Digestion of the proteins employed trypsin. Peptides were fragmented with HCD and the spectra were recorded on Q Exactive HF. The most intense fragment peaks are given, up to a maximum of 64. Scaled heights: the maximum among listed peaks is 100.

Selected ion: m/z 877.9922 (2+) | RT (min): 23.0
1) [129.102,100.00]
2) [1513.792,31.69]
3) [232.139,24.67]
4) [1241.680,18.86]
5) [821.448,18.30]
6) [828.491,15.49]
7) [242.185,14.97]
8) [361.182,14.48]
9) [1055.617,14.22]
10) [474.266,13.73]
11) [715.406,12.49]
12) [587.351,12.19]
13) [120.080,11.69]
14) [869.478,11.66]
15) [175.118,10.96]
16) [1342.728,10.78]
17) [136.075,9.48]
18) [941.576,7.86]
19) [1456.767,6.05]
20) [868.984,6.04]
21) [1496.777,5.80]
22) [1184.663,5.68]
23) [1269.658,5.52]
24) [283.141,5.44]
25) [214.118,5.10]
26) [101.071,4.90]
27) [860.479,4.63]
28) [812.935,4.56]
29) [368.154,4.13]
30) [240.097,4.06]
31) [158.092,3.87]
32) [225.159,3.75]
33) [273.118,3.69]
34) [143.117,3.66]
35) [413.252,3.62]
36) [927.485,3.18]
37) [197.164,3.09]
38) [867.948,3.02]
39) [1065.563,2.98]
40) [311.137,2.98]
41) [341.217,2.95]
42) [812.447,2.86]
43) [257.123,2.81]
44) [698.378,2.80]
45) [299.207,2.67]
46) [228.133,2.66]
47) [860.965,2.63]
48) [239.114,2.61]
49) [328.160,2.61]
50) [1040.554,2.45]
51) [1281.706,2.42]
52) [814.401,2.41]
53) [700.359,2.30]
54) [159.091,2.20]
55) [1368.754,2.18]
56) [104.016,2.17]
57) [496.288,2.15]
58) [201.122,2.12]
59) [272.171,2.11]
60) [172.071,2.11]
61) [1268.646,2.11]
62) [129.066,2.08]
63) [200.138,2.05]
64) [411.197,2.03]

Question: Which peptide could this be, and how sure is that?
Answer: LKGNTGENLLQLLEGR 0.99

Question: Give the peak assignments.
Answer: y1 175.12; y2 232.14; y3 361.18; y4 474.27; y5 587.35; y6 715.41; y7 828.49; y8 941.58; y9 1055.62; y10 1184.66; y11 1241.68; y12 1342.73; y13 1456.77; y14 1513.79; y15++ 821.45; b2 242.19; b3 299.21; b4 413.25; b7 700.36; b8 814.40; b9 927.49; b12 1281.71; y1-NH3 158.09; y6-NH3 698.38; y14-NH3 1496.78; y15-H2O++ 812.45; y15-NH3++ 812.94; b2-NH3 225.16; b5-H2O 496.29; precursor-H2O++ 868.98; precursor-NH3++ 869.48; GN internal 172.07; NL-CO internal 200.14; NL internal 228.13; GNT internal 273.12; NLL internal 341.22; imm. Q 101.07

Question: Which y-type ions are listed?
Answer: y1, y2, y3, y4, y5, y6, y7, y8, y9, y10, y11, y12, y13, y14 and y15.

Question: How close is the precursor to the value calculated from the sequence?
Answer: Calculated m/z: 877.9916; error: +0.7 ppm.